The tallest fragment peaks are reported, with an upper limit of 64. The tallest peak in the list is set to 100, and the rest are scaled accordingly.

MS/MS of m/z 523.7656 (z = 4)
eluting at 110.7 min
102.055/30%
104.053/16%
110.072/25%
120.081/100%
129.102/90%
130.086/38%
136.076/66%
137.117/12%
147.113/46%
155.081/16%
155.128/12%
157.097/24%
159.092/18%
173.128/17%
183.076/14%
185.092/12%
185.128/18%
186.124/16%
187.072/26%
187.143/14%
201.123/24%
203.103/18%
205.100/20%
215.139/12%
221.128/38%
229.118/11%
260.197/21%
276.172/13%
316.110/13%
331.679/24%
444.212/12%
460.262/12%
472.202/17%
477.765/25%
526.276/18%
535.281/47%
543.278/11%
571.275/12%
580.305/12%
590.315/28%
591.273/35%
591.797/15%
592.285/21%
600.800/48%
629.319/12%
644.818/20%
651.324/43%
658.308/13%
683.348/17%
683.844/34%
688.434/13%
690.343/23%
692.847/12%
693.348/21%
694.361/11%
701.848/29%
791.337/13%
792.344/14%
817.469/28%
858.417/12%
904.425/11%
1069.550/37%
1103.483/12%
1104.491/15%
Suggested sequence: FKEGEVTTMN[Deamidated]HEDLSLLK - 0.99
Mods: deamidation on N10 | Chemical formula: C91H146N22O32S | Theoretical neutral mass: 2091.0194 Da | Mass error: +6.6 ppm | Explained intensity: 60% | Cleavages seen: 12 of 17 | Protein match: ATP-dependent RNA helicase SUPV3L1, mitochondrial (SUPV3L1, Q8IYB8) | Measured neutral mass: 2091.033 Da
Annotated peaks:
Imm-F 120.08
y1-18 129.10
y10^2 600.80
y9^2 535.28
y1 147.11
y11^2 651.32
y1-17 130.09
y9 1069.55
b5 591.27
Imm-E 102.06
y12^2 701.85
y7 817.47
EG internal 187.07
Imm-H 110.07
y8^2 477.77
VT internal 201.12
b6 690.34
y10-17^2 592.29
y2 260.20
y9-18^2 526.28
TT internal 203.10
VT-28 internal 173.13
Imm-M 104.05
y10-18^2 591.80
y3^2 187.14
b2 276.17
y6 688.43
KEGE internal 444.21
y12-18^2 692.85
TT-18 internal 185.09
EV internal 229.12

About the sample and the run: Biological source: Homo sapiens. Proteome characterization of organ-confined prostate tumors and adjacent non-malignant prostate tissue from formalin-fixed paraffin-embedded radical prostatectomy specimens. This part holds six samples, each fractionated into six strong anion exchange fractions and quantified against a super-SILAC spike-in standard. The sample: material: prostate tissue, FFPE radical prostatectomy; extract: whole cell protein extract, FASP digest; method: super-SILAC spike-in, SAX fractionation, Q Exactive. Proteins were proteolysed with trypsin. Which fragmentation method? HCD.